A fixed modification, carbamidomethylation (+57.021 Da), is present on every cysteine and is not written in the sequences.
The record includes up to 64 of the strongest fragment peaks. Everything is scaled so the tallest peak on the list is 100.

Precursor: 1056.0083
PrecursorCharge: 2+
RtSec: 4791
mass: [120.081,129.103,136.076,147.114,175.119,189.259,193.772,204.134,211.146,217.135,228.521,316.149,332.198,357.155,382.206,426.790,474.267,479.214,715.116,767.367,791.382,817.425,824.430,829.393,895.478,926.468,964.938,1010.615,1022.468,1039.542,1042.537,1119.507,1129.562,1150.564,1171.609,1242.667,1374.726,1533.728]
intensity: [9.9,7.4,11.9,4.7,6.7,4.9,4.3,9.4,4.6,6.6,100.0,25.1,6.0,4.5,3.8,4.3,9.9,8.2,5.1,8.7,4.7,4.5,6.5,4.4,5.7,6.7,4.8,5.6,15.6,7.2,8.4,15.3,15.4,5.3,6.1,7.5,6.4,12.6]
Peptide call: SDIYVCMISFAHNVAAQGK - 0.99
Monoisotopic mass: 2109.9976 Da; Intensity explained: 40%; Backbone bonds with an ion: 12 of 18; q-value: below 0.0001
Peak annotations:
* 120.08 = imm F
* 129.10 = y1-18
* 136.08 = imm Y
* 147.11 = y1
* 204.13 = y2
* 316.15 = b3
* 332.20 = y3
* 474.27 = y5
* 479.21 = b4
* 767.37 = y14^2
* 824.43 = y8
* 895.48 = y9
* 1042.54 = y10
* 1129.56 = y11
* 1242.67 = y12
* 1533.73 = y14

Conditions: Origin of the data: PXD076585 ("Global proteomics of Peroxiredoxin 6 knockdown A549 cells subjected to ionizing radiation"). This sample is of Homo sapiens origin. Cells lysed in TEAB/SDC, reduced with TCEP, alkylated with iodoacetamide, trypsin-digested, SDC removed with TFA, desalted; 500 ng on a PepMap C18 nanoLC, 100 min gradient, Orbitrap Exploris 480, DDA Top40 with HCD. Sample conditions: strain: A549; material: cells. Proteins were digested with trypsin. How were the spectra acquired? On Orbitrap Exploris 480, using HCD.